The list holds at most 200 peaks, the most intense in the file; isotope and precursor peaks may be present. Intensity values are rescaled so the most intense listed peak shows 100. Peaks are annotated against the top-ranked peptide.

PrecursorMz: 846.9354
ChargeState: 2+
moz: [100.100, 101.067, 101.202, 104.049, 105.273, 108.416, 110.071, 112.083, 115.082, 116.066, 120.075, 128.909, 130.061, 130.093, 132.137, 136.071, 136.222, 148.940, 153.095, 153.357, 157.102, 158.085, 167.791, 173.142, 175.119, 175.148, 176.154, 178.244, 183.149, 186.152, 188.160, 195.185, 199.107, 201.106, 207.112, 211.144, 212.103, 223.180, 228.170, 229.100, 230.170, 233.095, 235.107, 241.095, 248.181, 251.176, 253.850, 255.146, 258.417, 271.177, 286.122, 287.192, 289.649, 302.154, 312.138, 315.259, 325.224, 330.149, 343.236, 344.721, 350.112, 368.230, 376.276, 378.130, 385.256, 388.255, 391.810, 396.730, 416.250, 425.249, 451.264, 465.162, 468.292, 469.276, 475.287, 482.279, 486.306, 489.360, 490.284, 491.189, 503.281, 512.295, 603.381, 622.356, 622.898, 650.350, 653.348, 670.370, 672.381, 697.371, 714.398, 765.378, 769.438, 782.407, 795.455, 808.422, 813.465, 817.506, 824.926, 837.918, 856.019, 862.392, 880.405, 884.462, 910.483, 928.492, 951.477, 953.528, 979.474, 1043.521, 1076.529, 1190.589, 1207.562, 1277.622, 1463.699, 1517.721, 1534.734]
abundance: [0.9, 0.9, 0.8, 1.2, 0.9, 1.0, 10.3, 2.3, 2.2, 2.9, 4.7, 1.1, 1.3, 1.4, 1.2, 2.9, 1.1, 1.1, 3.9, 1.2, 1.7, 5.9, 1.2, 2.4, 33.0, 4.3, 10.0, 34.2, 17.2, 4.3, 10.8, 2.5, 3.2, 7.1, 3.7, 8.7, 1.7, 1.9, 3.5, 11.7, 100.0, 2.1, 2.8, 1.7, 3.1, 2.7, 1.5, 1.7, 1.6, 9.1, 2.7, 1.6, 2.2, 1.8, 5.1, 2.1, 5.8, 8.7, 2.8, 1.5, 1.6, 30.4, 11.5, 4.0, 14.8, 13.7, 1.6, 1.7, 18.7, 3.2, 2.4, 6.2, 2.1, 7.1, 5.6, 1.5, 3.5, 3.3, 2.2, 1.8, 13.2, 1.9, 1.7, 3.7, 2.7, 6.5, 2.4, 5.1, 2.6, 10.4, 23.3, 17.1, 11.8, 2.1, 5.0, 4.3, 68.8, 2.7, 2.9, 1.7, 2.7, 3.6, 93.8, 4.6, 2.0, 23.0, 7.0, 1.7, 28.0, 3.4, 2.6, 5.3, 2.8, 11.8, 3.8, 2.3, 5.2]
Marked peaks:
175.12 → y1 +R
385.26 → y3 +PL
486.31 → y4 +T
714.40 → y6 +PM
813.47 → y7 +V
928.49 → y8 +D
1043.52 → y9 +D
1190.59 → y10 +F
1277.62 → y11 +S
416.25 → b1 +[TMT6plex]-W
503.28 → b2 +S
650.35 → b3 +F
765.38 → b4 +D
880.41 → b5 +D
979.47 → b6 +V
1076.53 → b7 +P
1207.56 → b8 +M
271.18 → y2-NH3
368.23 → y3-NH3
468.29 → y4-H2O
469.28 → y4-NH3
697.37 → y6-NH3
795.46 → y7-H2O
910.48 → y8-H2O
862.39 → b5-H2O
388.26 → a1
475.29 → a2
622.36 → a3
951.48 → a6
183.15 → PL-CO internal
199.11 → TP internal
201.11 → PM-CO internal
207.11 → SF-CO internal
211.14 → PL internal
229.10 → PM internal
233.10 → MT internal
235.11 → SF internal
312.14 → PMT-H2O internal
330.15 → PMT internal
378.13 → FDD internal
465.16 → SFDD internal
230.17 → intact tag
Candidate: [TMT6plex]-WSFDDVPMTPLR (99%)
Mods: a TMT 6/10/11-plex tag on the N-terminus | Formula: C75[13C]4H118N17[15N]O21S | Theoretical neutral mass: 1691.8544 Da | Mass error: +1.1 ppm | Explained intensity: 72% | From protein: BRCA2 and CDKN1A-interacting protein (BCCIP, Q9P287) | Residues: 280-291 | Order taken from the database: P10-L11

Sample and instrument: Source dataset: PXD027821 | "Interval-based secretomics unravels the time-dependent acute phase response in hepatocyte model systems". Material from Homo sapiens was analysed. Sample details: material: secretome (cell culture supernatant). Peptides were generated by digestion with trypsin. Mass spectrometer used: Q Exactive.